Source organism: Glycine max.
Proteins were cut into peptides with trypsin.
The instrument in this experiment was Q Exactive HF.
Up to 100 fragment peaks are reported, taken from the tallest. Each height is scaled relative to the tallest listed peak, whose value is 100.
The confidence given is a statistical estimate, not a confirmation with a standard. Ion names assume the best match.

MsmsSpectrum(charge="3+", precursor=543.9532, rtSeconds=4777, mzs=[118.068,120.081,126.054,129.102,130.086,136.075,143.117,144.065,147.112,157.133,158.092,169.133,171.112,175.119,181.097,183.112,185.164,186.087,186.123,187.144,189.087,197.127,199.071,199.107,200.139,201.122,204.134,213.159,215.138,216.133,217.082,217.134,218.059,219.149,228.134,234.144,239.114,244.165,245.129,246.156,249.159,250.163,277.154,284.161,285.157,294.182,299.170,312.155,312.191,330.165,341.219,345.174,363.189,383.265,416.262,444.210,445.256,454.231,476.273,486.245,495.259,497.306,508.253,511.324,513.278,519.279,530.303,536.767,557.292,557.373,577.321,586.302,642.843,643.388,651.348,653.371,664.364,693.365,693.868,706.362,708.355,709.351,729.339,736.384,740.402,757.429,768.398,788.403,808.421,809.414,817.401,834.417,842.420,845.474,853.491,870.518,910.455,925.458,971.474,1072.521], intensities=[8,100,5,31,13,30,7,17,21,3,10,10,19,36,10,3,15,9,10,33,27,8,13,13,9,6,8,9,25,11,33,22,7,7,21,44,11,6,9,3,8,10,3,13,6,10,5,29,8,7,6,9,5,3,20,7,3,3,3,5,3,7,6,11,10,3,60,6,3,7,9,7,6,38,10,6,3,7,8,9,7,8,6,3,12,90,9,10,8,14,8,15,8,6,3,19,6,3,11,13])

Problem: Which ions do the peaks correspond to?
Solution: y1 +K = 147.112, y2 +S = 234.144, y3 +E = 363.189, y4 +L = 476.273, y5 +T = 577.321, y6 +E = 706.362, y7 +Q = 834.417, y8 +H = 971.474, y8^2 = 486.245, y9 +T = 1072.521, y9^2 = 536.767, y10^2 +V = 586.302, y11^2 +L = 642.843, y12^2 +T = 693.365, b2 +FP = 245.129, y1-18 = 129.102, y1-17 = 130.086, y2-18 = 216.133, y3-18 = 345.174, y7-17 = 817.401, b8-17^2 = 454.231, a2 = 217.134, internal-PTL-18 = 294.182, internal-PTL = 312.191, immonium F = 120.081, y12^2 13C = 693.868

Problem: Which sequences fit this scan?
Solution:
* FPTLVTHQETLESK [99%]
Looks chimeric with: DTININGLAR (2+), giving y1 = 175.119, b2 = 217.082, y2 = 246.156, b3 = 330.165, y4 = 416.262, b4 = 444.210, y5 = 530.303, b5 = 557.292, y6 = 643.388, y7 = 757.429, y8 = 870.518